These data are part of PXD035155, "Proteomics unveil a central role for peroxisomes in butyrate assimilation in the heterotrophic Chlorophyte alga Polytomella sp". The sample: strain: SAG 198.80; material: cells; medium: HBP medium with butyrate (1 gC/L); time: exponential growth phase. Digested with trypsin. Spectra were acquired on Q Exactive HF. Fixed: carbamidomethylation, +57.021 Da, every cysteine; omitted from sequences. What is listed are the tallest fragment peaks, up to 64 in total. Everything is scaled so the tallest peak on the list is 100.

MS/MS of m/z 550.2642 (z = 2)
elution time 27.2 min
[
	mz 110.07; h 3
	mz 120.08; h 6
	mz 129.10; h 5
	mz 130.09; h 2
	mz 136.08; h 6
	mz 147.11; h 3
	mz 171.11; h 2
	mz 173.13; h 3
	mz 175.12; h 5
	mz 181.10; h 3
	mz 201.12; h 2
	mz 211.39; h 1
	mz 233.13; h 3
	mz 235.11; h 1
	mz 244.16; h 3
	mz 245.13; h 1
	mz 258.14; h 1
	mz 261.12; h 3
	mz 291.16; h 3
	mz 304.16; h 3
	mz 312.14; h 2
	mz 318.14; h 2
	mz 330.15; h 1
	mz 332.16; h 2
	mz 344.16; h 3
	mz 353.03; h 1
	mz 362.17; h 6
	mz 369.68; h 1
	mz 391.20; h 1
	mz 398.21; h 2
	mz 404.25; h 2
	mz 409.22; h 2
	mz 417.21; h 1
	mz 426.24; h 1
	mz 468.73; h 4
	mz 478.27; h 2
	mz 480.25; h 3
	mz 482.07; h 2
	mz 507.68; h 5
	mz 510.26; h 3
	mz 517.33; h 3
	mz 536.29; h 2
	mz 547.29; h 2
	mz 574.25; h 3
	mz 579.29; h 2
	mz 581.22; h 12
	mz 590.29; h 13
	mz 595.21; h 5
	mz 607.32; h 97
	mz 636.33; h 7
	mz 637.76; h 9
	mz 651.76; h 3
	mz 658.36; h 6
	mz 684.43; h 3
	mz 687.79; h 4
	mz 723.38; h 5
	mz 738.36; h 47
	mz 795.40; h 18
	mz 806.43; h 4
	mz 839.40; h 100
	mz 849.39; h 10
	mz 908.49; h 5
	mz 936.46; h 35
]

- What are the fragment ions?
  175.12 y1+; 510.26 y4+; 607.32 y5+; 304.16 y5++; 738.36 y6+; 369.68 y6++; 839.40 y7+; 936.46 y8+; 468.73 y8++; 261.12 b2+; 362.17 b3+; 590.29 y5-NH3+; 344.16 b3-H2O+; 233.13 a2+; 235.11 internal-FS; 245.13 internal-PF; 312.14 internal-PTM-H2O; 330.15 internal-PTM; 332.16 internal-PFS; 120.08 imm(F); 136.08 imm(Y)

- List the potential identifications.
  {"YPTMPFSTR": "99%"}

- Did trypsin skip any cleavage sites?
  No, none.